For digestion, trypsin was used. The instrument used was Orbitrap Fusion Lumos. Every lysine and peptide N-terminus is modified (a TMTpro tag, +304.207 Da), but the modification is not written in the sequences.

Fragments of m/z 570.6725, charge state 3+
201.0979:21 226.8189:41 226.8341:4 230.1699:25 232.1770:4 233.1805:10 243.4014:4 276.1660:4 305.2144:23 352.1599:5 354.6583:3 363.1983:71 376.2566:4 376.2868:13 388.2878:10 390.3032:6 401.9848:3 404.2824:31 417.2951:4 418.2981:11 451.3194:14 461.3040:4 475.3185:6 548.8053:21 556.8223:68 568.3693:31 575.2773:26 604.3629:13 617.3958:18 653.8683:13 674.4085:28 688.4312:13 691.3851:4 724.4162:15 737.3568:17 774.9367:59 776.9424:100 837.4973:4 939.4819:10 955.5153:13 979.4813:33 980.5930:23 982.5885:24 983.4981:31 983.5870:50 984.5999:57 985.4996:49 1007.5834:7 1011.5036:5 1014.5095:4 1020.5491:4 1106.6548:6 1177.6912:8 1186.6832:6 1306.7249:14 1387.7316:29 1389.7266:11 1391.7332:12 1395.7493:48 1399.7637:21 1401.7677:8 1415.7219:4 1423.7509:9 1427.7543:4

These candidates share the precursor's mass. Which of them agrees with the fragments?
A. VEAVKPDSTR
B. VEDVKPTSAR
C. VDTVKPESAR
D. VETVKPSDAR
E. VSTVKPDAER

Option A, VEAVKPDSTR. Matched b and y ions: 12 for A, 4 for B, 3 for C, 4 for D and 3 for E.

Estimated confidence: 0.99
Explained peaks:
y2+ 276.1660
tag ion 305.2144
y3+ 363.1983
a1+ 376.2868
b1+ 404.2824
b5++ 568.3693
y5+ 575.2773
b3+ 604.3629
y9++ 653.8683
b7++ 674.4085
y6+ 1007.5834
y7+ 1106.6548
y8+ 1177.6912
y9+ 1306.7249